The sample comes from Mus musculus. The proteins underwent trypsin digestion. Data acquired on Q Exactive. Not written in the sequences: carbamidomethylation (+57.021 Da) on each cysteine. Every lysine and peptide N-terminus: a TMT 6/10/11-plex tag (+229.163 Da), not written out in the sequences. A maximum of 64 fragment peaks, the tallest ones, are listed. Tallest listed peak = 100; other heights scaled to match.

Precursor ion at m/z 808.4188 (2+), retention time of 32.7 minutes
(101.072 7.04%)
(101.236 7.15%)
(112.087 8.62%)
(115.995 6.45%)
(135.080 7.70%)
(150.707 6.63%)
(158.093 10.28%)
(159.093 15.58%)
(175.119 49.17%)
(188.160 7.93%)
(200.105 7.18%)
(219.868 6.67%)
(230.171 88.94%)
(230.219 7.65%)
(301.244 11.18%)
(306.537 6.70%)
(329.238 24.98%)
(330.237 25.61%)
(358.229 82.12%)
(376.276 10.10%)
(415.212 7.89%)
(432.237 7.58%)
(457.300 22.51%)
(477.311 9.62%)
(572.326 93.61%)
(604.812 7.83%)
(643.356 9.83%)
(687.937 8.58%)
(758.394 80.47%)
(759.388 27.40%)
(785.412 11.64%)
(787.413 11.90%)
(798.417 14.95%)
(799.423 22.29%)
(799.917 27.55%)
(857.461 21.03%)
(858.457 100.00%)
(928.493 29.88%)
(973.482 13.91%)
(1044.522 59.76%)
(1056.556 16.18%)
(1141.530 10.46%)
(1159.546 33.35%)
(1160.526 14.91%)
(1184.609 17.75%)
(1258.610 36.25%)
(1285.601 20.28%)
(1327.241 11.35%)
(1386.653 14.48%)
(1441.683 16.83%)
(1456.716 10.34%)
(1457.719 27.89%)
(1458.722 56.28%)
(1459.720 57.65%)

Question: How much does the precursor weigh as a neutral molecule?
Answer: Mass (neutral) 1614.823 Da, computed as (m/z − 1.00728) × 2.

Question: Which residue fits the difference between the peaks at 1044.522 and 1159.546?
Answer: Observed difference: 115.024. Matching residue: aspartate (D). Residue mass: 115.027.

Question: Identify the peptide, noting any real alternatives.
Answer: QVDADVAQQWAR
Estimated probability: 0.99

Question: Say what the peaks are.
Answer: y7 = 858.46, b3 = 572.33, intact tag = 230.17, b1 = 358.23, b5 = 758.39, y9 = 1044.52, y1 = 175.12, y11 = 1258.61, y10 = 1159.55, b7 = 928.49, parent-NH3++ = 799.92, y6 = 759.39, a1 = 330.24, b2 = 457.30, parent-H2O++ = 799.42, b6 = 857.46, b9 = 1184.61, b8 = 1056.56, Imm-W = 159.09, y8 = 973.48, y10-H2O = 1141.53, y1-NH3 = 158.09, b4 = 643.36, Imm-R-NH3 = 112.09, y3-NH3 = 415.21, y3 = 432.24, internal AQ = 200.11, Imm-Q = 101.07

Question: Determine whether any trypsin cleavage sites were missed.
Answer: None present.

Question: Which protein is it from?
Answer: NF-kappa-B inhibitor-interacting Ras-like protein 1 (Nkiras1, Q8CEC5), residues 129 to 140.